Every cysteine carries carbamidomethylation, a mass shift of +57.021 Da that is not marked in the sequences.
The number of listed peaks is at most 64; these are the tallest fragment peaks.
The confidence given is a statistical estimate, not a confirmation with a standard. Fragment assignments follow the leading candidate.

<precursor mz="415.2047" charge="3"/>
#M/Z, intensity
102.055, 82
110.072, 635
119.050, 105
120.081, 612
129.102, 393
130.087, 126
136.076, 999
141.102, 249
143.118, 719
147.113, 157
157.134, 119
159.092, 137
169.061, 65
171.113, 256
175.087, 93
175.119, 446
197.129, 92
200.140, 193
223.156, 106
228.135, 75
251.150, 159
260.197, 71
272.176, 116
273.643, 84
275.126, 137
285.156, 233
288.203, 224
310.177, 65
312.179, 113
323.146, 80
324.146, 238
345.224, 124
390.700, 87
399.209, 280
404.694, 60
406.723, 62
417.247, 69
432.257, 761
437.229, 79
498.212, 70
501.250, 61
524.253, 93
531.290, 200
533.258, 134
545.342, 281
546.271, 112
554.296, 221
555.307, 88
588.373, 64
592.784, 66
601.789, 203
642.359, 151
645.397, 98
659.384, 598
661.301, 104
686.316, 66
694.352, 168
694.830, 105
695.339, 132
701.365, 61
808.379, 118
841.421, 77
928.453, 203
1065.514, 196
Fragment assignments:
175.119: y1
312.179: y2
399.209: y3
546.271: y4
273.643: y4^2
661.301: y5
808.379: y6
404.694: y6^2
323.146: b3
169.061: b2-17
110.072: Imm-H
120.081: Imm-F
Rank 1: GQHLFDFSHR (probable, 95%)
Molecular formula: C56H78N18O15; Theoretical neutral mass: 1242.5894 Da; Intensity explained: 22%; Bonds covered: 7 of 9; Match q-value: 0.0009; Protein: Galectin-4 (Lgals4, Q8K419); Position in protein: 294-303; Species: Mus musculus; Residues whose order the peaks leave open: G1-H3

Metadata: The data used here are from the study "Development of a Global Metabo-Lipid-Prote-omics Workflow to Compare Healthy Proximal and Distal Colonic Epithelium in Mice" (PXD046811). Species sampled: Mus musculus. Recorded for this sample: genotype: wild type; health: healthy. The enzyme used for digestion was trypsin. Recorded with HCD fragmentation (instrument: Q Exactive HF-X).